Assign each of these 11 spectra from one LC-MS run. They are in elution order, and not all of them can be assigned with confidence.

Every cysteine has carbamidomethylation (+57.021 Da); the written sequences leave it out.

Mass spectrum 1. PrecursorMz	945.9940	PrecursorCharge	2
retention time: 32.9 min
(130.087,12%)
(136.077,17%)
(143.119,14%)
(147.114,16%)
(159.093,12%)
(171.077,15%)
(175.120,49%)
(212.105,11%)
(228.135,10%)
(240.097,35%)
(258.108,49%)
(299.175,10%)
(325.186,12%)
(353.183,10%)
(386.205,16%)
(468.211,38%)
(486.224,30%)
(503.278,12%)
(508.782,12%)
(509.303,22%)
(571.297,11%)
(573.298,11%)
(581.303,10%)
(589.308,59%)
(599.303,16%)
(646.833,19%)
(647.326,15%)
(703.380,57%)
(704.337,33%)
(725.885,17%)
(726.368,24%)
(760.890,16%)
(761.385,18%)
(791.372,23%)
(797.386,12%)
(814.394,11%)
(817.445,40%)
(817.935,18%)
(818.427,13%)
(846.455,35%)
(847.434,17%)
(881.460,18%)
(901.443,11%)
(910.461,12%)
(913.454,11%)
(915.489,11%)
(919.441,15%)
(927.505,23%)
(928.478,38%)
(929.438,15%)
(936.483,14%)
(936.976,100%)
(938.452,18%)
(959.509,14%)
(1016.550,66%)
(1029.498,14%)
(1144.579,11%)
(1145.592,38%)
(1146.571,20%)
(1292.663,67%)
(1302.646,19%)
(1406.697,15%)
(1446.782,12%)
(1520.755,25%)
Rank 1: EQIDIFEGIK(+14.02)DSQAQR (90%)
Molecular formula: C81H131N23O29; Matched intensity: 60%; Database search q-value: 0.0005
Peak identities:
| m/z | ion |
|---|---|
| 936.98 | prec-H2O++ |
| 1292.66 | y_11 |
| 1016.55 | y_9 |
| 589.31 | y_5 |
| 703.38 | y_12++ |
| 258.11 | b_2 |
| 175.12 | y_1 |
| 817.45 | y_14++ |
| 1145.59 | y_10 |
| 468.21 | b_4-H2O |
| 846.46 | y_7 |
| 240.10 | b_2-H2O |
| 704.34 | y_6 |
| 486.22 | b_4 |
| 1520.76 | y_13 |
| 646.83 | y_11++ |
| 1302.65 | b_11 |
| 881.46 | y_15++ |
| 599.30 | b_5 |
| 760.89 | y_13++ |
| 959.51 | y_8 |
| 508.78 | y_9++ |
| 573.30 | y_10++ |
| 571.30 | y_5-H2O |
| 581.30 | b_5-H2O |
| 353.18 | b_3-H2O |

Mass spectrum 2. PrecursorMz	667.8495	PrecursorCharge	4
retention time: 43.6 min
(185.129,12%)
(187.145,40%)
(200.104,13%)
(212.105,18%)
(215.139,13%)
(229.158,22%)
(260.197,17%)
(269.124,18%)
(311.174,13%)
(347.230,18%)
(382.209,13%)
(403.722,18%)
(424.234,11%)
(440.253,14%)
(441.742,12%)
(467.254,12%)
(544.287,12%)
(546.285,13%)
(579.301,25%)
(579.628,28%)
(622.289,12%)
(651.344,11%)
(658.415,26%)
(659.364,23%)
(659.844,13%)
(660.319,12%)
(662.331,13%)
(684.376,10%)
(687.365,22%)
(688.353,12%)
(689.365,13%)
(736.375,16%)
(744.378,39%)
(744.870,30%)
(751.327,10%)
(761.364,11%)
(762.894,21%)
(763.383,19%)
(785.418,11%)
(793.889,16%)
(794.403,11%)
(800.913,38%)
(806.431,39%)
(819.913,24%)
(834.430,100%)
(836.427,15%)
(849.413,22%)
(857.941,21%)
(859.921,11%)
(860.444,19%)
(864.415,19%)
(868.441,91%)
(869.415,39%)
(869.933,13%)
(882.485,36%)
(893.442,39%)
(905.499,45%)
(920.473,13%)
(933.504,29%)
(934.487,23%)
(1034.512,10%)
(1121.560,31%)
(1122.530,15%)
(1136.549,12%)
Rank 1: YVRPGGGFVPNFQLFEK(+14.02)GDVNGEK (25%) / YVRPGGGFVPNFQLFEKGD(+14.02)VNGEK (5%)
Positional isomers that this scan does not fully resolve.
Peak identities, taking the likeliest candidate:
| m/z | ion |
|---|---|
| 834.43 | b_8 |
| 868.44 | y_15++ |
| 905.50 | a_9 |
| 806.43 | a_8 |
| 933.50 | b_9 |
| 579.30 | y_15+++ |
| 819.91 | y_14++ |
| 659.36 | a_7 |
| 687.37 | b_7 |
| 762.89 | y_13++ |
| 860.44 | y_8 |
| 269.12 | int. PGGG |
| 212.11 | int. PGG |
| 546.29 | y_5 |
| 689.37 | y_12++ |
| 311.17 | int. VPN |
| 1136.55 | y_10 |
| 467.25 | b_9++ |
| 859.92 | y_15-NH3++ |

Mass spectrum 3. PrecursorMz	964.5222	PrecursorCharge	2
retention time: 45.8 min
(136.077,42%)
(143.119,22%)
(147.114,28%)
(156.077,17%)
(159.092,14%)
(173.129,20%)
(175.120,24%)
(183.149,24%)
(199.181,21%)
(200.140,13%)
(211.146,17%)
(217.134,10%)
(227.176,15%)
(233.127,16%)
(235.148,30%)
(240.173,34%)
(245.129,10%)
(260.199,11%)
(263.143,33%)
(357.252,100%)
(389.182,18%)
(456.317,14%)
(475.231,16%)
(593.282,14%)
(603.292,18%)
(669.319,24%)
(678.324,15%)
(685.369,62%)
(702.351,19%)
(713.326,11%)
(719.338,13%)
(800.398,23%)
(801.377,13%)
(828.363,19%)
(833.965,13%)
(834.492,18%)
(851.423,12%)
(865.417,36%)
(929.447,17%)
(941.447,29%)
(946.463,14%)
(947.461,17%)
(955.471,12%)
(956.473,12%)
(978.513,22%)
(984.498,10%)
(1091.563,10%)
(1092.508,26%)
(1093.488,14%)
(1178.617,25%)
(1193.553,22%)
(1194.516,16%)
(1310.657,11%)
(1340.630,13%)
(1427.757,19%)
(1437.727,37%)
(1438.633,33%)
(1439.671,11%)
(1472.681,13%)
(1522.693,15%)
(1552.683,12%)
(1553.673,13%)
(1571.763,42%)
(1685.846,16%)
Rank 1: TCPK(+14.02)PDDLPFSTVVPLK (85%)
Molecular formula: C88H142N20O26S; Matched intensity: 24%; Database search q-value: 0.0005
Peak identities:
| m/z | ion |
|---|---|
| 357.25 | y_3 |
| 1571.76 | b_14 |
| 941.45 | b_8 |
| 147.11 | y_1 |
| 1427.76 | y_13 |
| 828.36 | b_7 |
| 678.32 | b_12-H2O++ |
| 593.28 | b_10++ |
| 456.32 | y_4 |
| 833.97 | y_15++ |
| 1472.68 | b_13 |
| 713.33 | b_6 |
| 260.20 | y_2 |

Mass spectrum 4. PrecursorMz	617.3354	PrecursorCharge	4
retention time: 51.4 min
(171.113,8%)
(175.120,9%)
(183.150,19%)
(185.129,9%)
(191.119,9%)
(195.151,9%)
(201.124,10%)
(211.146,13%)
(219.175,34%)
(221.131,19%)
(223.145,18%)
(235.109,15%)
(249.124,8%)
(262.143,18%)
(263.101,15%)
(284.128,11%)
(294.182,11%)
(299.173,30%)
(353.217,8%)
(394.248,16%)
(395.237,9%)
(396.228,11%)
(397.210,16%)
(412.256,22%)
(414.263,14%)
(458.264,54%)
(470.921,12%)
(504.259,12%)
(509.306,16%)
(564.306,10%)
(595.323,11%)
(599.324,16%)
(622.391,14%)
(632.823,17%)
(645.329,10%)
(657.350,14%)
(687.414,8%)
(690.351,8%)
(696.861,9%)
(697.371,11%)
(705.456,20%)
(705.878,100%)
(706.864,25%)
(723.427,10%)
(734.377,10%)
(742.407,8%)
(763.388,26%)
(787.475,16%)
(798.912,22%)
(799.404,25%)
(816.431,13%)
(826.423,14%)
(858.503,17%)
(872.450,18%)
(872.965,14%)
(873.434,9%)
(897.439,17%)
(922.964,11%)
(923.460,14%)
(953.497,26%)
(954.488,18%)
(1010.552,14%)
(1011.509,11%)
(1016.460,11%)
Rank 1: QGLLPLTFADPADYNK(+14.02)IHPVDK (75%) / QGLLPLTFADPAD(+14.02)YNKIHPVDK (5%)
Positional isomers that this scan does not fully resolve.
Peak identities, taking the likeliest candidate:
| m/z | ion |
|---|---|
| 705.88 | y_12++ |
| 458.26 | y_4 |
| 299.17 | b_3 |
| 763.39 | y_13++ |
| 412.26 | b_4 |
| 798.91 | y_14++ |
| 221.13 | int. TF-CO |
| 183.15 | int. LP-CO |
| 262.14 | y_2 |
| 872.45 | y_15++ |
| 509.31 | b_5 |
| 394.25 | b_4-H2O |
| 657.35 | y_11++ |
| 923.46 | y_16++ iso1 |
| 622.39 | b_6 |
| 211.15 | int. LP |
| 470.92 | y_12+++ |
| 697.37 | y_12-NH3++ |
| 595.32 | y_5 |
| 922.96 | y_16++ |
| 564.31 | y_9++ |
| 645.33 | int. PLTFAD |
| 723.43 | b_7 |
| 696.86 | y_12-H2O++ |
| 171.11 | int. GL |
| 249.12 | int. TF |

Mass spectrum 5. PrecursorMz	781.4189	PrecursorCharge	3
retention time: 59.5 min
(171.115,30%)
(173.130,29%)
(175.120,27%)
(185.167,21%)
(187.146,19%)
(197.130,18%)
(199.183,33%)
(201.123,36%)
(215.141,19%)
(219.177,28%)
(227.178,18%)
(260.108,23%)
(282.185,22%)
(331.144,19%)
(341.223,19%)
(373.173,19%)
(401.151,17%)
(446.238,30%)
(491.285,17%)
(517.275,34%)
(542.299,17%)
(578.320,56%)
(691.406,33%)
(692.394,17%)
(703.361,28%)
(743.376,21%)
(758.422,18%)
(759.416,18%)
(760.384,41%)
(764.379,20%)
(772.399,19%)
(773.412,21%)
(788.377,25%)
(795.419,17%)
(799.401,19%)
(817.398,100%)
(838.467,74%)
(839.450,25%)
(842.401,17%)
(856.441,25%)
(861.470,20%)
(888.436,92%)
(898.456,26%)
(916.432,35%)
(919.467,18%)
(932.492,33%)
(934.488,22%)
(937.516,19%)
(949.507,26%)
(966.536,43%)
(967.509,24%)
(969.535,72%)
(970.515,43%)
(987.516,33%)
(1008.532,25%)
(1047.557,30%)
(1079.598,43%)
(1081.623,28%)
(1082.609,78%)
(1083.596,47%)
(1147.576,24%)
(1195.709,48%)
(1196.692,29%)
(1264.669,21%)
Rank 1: LLGEEK(+14.02)VDAILCVAGGWAGGNAK (45%) / LLGE(+14.02)EKVDAILCVAGGWAGGNAK (15%) / LLGEE(+14.02)KVDAILCVAGGWAGGNAK (15%) / LLGEEKVD(+14.02)AILCVAGGWAGGNAK (10%)
Positional isomers that this scan does not fully resolve.
Peak identities, taking the likeliest candidate:
| m/z | ion |
|---|---|
| 817.40 | y_9 |
| 888.44 | y_10 |
| 1082.61 | b_10 |
| 969.54 | b_9 |
| 1195.71 | b_11 |
| 760.38 | y_8 |
| 201.12 | y_2-NH3 |
| 517.28 | y_6 |
| 987.52 | y_11 |
| 199.18 | a_2 |
| 446.24 | y_5 |
| 703.36 | y_7 |
| 331.14 | int. CVA |
| 227.18 | b_2 |

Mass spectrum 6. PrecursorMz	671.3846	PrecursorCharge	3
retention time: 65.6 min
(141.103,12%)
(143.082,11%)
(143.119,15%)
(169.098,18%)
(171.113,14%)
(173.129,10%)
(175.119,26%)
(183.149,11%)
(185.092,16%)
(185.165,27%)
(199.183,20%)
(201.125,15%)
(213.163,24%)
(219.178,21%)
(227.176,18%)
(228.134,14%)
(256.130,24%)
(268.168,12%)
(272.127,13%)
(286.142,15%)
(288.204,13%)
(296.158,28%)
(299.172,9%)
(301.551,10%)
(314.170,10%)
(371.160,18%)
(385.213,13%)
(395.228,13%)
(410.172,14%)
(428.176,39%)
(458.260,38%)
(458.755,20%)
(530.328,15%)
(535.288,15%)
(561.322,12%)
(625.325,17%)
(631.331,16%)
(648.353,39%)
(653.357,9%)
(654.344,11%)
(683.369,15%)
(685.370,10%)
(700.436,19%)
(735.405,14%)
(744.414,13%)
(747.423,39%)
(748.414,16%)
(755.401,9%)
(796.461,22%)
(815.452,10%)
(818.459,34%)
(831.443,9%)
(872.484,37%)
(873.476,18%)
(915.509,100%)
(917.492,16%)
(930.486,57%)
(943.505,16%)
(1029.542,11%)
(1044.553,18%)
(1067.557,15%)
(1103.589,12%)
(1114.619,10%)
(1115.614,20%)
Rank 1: LVIGQN(+0.98)GILSTPAVSCIIR (95%)
Molecular formula: C88H154N24O27S; Matched intensity: 37%
Peak identities:
| m/z | ion |
|---|---|
| 915.51 | y_8 |
| 747.42 | y_6 |
| 648.35 | y_5 |
| 458.26 | y_8++ |
| 818.46 | y_7 |
| 185.17 | a_2 |
| 175.12 | y_1 |
| 213.16 | b_2 |
| 796.46 | b_8 |
| 631.33 | y_5-NH3 |
| 683.37 | b_7 |
| 286.14 | int. N(+0.98)GI |
| 288.20 | y_2 |
| 1103.59 | y_10 |
| 268.17 | int. PAV |
| 561.32 | y_4 |
| 299.17 | int. IGQ |

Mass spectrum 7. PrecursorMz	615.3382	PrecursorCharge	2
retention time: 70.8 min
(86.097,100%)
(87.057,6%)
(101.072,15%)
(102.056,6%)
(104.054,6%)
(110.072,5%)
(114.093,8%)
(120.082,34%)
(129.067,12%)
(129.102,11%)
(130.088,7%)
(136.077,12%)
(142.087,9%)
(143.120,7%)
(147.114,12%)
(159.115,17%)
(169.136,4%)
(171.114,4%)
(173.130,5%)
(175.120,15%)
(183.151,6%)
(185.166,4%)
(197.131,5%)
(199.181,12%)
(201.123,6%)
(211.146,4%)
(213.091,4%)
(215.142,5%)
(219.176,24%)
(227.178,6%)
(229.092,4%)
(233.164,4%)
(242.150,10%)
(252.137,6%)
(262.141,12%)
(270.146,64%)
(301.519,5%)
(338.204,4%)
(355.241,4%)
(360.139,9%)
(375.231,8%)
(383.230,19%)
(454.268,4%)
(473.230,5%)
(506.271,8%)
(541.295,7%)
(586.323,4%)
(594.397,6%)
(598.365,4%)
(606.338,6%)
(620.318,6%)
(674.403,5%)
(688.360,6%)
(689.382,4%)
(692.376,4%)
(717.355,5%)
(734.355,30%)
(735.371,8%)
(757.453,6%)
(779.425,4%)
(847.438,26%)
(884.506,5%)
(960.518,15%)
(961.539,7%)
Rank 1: (+27.99)-IQLINNMLDK (85%)
Molecular formula: C53H92N14O17S; Matched intensity: 59%; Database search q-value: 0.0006
Peak identities:
| m/z | ion |
|---|---|
| 86.10 | imm. L/I |
| 270.15 | b_2 |
| 734.36 | y_6 |
| 847.44 | y_7 |
| 383.23 | b_3 |
| 101.07 | imm. Q |
| 960.52 | y_8 |
| 147.11 | y_1 |
| 199.18 | int. LI-CO |
| 262.14 | y_2 |
| 129.10 | y_1-H2O |
| 242.15 | a_2 |
| 142.09 | b_1 |
| 114.09 | a_1 |
| 506.27 | y_4 |
| 375.23 | y_3 |
| 130.09 | y_1-NH3 |
| 227.18 | int. LI |
| 87.06 | imm. N |
| 620.32 | y_5 |
| 606.34 | prec-H2O++ |
| 104.05 | imm. M |
| 252.14 | b_2-H2O |
| 355.24 | a_3 |

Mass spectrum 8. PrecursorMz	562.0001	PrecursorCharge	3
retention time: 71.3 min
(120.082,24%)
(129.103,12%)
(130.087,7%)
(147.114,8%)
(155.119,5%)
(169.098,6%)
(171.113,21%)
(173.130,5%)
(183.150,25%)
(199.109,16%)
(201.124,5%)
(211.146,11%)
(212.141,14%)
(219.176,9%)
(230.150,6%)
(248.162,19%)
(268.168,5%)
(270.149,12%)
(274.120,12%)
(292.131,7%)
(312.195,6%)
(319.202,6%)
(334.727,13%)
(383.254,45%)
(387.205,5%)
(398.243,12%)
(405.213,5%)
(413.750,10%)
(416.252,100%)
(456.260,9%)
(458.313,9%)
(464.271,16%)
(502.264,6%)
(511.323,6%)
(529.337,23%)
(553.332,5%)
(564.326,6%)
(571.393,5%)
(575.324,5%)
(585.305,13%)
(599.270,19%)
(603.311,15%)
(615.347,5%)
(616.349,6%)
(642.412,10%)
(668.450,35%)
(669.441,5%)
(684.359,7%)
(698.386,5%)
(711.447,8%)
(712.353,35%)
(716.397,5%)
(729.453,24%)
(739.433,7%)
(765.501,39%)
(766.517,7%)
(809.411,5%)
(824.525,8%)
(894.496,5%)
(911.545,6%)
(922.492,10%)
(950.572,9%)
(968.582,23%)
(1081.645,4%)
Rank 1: TPIGSFLGS(-18.01)LSLLPATK (65%) / TPIGSFLGSLS(-18.01)LLPATK (20%)
Positional isomers that this scan does not fully resolve.
Peak identities, taking the likeliest candidate:
| m/z | ion |
|---|---|
| 416.25 | y_4 |
| 183.15 | int. PI-CO |
| 120.08 | imm. F |
| 729.45 | y_7 |
| 968.58 | y_10 |
| 529.34 | y_5 |
| 171.11 | a_2 |
| 248.16 | y_2 |
| 199.11 | b_2 |
| 603.31 | b_6 |
| 585.31 | b_6-H2O |
| 398.24 | y_4-H2O |
| 129.10 | y_1-H2O |
| 274.12 | int. GSF-H2O |
| 270.15 | int. S(-18.01)LS |
| 211.15 | int. PI |
| 642.41 | y_6 |
| 950.57 | y_10-H2O |
| 147.11 | y_1 |
| 824.53 | y_8-H2O |
| 711.45 | y_7-H2O |
| 292.13 | int. GSF |
| 130.09 | y_1-NH3 |
| 169.10 | int. PA |
| 312.20 | b_3 |
| 911.55 | y_9 |
| 230.15 | y_2-H2O |
| 319.20 | y_3 |
| 511.32 | y_5-H2O |
| 502.26 | int. PIGSF |
| 201.12 | int. LS |
| 405.21 | int. IGSF |
| 575.32 | a_6 |
| 387.21 | int. FLGS(-18.01) |
| 716.40 | b_7 |
| 268.17 | int. PIG |
| 698.39 | b_7-H2O |
| 173.13 | int. LS-CO |

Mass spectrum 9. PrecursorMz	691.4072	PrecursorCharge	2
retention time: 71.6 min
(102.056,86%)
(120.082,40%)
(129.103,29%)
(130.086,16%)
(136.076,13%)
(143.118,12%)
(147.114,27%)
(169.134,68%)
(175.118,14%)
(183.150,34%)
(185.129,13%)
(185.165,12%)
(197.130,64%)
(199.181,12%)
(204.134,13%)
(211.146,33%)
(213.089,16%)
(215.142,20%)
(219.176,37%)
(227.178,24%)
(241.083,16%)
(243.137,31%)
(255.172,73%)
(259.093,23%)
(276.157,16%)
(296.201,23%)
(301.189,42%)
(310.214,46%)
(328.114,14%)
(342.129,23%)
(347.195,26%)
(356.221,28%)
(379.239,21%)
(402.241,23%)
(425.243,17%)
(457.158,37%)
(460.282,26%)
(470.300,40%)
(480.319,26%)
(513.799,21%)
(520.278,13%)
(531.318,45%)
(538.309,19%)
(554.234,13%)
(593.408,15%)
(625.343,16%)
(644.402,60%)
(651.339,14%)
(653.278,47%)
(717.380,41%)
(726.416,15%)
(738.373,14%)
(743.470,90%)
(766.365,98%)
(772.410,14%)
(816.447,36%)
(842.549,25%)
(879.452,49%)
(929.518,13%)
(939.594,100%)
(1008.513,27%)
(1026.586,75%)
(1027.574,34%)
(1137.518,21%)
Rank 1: (+27.99)-ILTPLVSLDTPGK (85%)
Molecular formula: C63H108N14O20; Matched intensity: 25%; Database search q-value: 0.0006
Peak identities:
| m/z | ion |
|---|---|
| 1026.59 | y_10 |
| 255.17 | b_2 |
| 310.21 | int. PLV |
| 301.19 | y_3 |
| 717.38 | y_7 |
| 816.45 | y_8 |
| 129.10 | y_1-H2O |
| 356.22 | b_3 |
| 147.11 | y_1 |
| 227.18 | a_2 |
| 402.24 | y_4 |
| 513.80 | y_10++ |
| 130.09 | y_1-NH3 |
| 204.13 | y_2 |
| 929.52 | y_9 |

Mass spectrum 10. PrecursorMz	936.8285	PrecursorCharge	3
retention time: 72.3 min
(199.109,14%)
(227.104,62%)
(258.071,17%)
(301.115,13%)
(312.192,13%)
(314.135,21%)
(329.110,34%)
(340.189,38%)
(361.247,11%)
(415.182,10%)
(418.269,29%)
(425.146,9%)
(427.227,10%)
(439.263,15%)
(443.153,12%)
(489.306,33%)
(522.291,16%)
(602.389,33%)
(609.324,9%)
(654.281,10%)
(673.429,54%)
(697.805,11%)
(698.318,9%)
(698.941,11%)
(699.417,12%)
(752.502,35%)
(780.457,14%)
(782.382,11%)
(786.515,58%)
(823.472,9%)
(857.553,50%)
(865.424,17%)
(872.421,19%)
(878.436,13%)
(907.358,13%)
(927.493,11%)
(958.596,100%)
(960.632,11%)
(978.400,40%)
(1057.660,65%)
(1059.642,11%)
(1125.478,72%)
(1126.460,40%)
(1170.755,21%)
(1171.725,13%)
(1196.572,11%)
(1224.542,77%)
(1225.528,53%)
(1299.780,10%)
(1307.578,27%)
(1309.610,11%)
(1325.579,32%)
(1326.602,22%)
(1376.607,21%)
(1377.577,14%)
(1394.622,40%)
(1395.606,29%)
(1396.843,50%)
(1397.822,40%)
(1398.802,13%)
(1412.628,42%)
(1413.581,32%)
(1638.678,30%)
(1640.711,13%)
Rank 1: (+27.99)-NDANPETHAFVTSPEIVTALAIAGTLK (65%)
Peak identities:
| m/z | ion |
|---|---|
| 958.60 | y_10 |
| 1224.54 | b_11 |
| 1125.48 | b_10 |
| 1057.66 | y_11 |
| 227.10 | int. PE |
| 786.52 | y_8 |
| 673.43 | y_7 |
| 857.55 | y_9 |
| 1396.84 | y_14 |
| 1412.63 | b_13 |
| 978.40 | b_9 |
| 1394.62 | b_13-H2O |
| 340.19 | int. PEI |
| 329.11 | b_3 |
| 602.39 | y_6 |
| 489.31 | y_5 |
| 1325.58 | b_12 |
| 1638.68 | b_15 |
| 1395.61 | b_13-NH3 |
| 418.27 | y_4 |
| 1307.58 | b_12-H2O |
| 314.14 | int. SPE |
| 1170.76 | y_12 |
| 258.07 | b_2 |
| 199.11 | int. PE-CO |
| 907.36 | b_8 |
| 301.12 | a_3 |
| 443.15 | b_4 |
| 361.25 | y_3 |
| 697.81 | b_13-H2O++ |
| 1299.78 | y_13 |
| 654.28 | b_12-H2O++ |
| 415.18 | int. TSPE |
| 425.15 | b_4-H2O |

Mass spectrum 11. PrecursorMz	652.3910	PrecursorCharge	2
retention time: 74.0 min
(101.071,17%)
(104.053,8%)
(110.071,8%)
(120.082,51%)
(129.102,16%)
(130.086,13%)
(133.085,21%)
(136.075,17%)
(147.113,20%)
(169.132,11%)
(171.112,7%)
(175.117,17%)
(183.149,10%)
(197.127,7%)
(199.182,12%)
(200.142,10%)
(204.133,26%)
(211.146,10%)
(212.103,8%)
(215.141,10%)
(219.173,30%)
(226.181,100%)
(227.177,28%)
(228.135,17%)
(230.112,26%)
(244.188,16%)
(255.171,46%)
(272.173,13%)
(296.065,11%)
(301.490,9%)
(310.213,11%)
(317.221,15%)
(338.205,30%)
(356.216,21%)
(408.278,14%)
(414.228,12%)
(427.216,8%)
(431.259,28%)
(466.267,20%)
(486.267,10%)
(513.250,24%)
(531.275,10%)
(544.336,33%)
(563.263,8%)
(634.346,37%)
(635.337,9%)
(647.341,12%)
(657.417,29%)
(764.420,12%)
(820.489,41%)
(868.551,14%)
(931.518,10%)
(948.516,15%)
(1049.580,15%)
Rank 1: (+27.99)-LLTQYILNLGK (90%)
Molecular formula: C61H102N14O17; Matched intensity: 49%; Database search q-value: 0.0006
Peak identities:
| m/z | ion |
|---|---|
| 255.17 | b_2 |
| 820.49 | y_7 |
| 544.34 | y_5 |
| 338.21 | b_3-H2O |
| 657.42 | y_6 |
| 431.26 | y_4 |
| 227.18 | a_2 |
| 204.13 | y_2 |
| 230.11 | int. TQ |
| 356.22 | b_3 |
| 466.27 | b_4-H2O |
| 147.11 | y_1 |
| 136.08 | imm. Y |
| 101.07 | imm. Q |
| 228.14 | int. LN |
| 129.10 | y_1-H2O |
| 1049.58 | y_9 |
| 317.22 | y_3 |
| 130.09 | y_1-NH3 |
| 414.23 | y_4-NH3 |
| 647.34 | b_5 |
| 931.52 | y_8-NH3 |
| 212.10 | int. TQ-H2O |
| 171.11 | int. LG |

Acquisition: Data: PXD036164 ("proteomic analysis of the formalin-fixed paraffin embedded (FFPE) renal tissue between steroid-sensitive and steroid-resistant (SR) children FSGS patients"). Species of origin: Homo sapiens. Sample details: material: kidney biopsy, formalin-fixed paraffin-embedded; clinical group: focal segmental glomerulosclerosis (children). The proteins had been digested by trypsin. Instrument: Q Exactive HF; fragmentation: HCD.